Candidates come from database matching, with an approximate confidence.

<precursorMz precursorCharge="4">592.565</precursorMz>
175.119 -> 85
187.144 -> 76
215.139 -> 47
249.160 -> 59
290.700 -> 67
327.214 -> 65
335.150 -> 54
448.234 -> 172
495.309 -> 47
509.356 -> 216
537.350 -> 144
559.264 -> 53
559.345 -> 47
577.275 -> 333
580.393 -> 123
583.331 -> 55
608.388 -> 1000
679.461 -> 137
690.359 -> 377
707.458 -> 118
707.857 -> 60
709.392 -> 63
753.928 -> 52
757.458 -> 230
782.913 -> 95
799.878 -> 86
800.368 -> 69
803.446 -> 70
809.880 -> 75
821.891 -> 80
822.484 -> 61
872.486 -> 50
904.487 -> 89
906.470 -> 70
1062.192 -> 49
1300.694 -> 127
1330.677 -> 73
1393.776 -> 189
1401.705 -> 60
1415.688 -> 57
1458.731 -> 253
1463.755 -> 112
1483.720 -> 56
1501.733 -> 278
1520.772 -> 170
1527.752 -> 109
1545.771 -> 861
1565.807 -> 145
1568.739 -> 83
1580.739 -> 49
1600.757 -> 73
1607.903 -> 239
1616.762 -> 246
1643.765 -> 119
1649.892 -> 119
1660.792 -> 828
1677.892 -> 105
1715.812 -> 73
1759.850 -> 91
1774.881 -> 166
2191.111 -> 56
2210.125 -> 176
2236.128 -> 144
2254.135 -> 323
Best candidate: unknown

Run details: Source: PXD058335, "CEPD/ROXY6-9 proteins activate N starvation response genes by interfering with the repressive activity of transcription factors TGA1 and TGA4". Taxon: Arabidopsis thaliana. The sample: strain: Col-0; material: root; treatment: biotin 150 µM, 1 h; extract: streptavidin pull-down of biotinylated proteins. The peptides result from digestion with trypsin. What were the spectra measured on? Q Exactive HF. Fragment peaks have been charge-reduced to 1+ wherever their charge could be determined.